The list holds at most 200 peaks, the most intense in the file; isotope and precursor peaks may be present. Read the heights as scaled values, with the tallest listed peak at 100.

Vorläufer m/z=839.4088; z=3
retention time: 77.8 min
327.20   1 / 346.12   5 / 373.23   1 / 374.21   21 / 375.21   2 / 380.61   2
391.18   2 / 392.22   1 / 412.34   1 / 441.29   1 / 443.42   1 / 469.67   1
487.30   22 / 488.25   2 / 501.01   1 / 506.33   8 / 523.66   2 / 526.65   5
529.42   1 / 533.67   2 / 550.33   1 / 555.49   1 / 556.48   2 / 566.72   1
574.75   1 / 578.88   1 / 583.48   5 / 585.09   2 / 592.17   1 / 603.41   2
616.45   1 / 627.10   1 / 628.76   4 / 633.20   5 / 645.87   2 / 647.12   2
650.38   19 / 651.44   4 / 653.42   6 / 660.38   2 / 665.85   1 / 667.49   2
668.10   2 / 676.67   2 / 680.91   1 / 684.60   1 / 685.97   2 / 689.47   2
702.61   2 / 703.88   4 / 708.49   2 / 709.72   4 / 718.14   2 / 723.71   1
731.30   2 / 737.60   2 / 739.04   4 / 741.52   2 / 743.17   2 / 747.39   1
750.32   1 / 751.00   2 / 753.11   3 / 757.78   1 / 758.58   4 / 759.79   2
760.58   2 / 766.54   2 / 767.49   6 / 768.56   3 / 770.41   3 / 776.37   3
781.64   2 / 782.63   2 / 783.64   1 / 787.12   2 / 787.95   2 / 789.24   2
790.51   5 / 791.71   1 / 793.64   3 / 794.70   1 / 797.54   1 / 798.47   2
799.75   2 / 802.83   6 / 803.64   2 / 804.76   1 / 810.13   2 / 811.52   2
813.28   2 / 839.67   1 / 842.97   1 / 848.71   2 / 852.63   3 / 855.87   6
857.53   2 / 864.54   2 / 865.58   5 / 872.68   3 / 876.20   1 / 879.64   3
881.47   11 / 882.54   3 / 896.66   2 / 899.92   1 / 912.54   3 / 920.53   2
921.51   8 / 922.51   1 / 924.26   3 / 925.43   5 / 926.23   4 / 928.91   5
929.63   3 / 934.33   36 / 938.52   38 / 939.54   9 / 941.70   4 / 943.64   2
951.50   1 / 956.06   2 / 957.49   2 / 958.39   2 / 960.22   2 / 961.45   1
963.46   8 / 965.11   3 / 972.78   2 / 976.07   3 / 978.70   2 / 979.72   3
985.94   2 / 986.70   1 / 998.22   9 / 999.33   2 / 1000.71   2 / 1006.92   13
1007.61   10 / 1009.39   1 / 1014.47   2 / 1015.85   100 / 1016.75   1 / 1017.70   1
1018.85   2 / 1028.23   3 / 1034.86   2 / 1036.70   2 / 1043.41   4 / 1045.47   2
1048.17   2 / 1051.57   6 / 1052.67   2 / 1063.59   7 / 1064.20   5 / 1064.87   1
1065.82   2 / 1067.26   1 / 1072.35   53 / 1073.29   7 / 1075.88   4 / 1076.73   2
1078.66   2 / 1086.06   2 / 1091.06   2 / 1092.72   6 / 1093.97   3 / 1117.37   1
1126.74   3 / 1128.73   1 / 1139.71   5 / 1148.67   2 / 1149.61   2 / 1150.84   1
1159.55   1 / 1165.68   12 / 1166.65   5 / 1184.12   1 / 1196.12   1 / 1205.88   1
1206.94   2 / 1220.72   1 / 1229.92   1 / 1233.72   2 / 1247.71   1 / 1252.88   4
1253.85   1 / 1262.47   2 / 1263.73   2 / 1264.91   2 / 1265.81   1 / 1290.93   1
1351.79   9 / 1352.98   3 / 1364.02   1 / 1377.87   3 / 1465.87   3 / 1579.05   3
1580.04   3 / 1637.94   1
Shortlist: {"[+27.9949]-TMIIYFDQVLVNIGNNFDSER": "high, 85%", "anything else": "very low, 15%"}
Molecular formula: C112H170N28O36S | Precursor mass error: -0.3 ppm | Share of listed intensity explained: 52% | Cleavages seen: 13 of 20
Ion assignments: 374.21 b3 or y3-NH3, 487.30 b4, 506.33 y4, 583.48 y10²⁺, 650.38 b5, 651.44 b5 isotope, 653.42 y5, 689.47 y12²⁺, 739.04 y13²⁺, 767.49 y6, 768.56 y6 isotope, 881.47 y7, 882.54 y7 isotope, 912.54 b7, 921.51 y8-NH3, 922.51 y8-NH3 isotope, 934.33 y16²⁺, 938.52 y8, 939.54 y8 isotope, 1006.92 y17-H2O²⁺ or y17-NH3²⁺, 1015.85 y17²⁺, 1051.57 y9, 1052.67 y9 isotope, 1072.35 y18²⁺, 1139.71 b9, 1165.68 y10, 1166.65 y10 isotope, 1351.79 b11, 1352.98 b11 isotope, 1377.87 y12, 1465.87 b12, 1579.05 b13

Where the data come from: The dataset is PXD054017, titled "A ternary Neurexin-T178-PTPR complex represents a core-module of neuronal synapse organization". Organisms in this study: Mus musculus and Rattus norvegicus. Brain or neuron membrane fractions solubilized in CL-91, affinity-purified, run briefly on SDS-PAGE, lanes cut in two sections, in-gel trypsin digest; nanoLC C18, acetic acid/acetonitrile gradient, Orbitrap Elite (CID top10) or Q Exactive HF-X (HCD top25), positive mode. Sample details: material: brain membrane fraction; genotype: HA-CBLN1 knock-in; treatment: affinity purification with anti-HA-CBLN1; method: Orbitrap Elite, CID top10. enzyme=trypsin. Fragment tolerance: 0.5 m/z.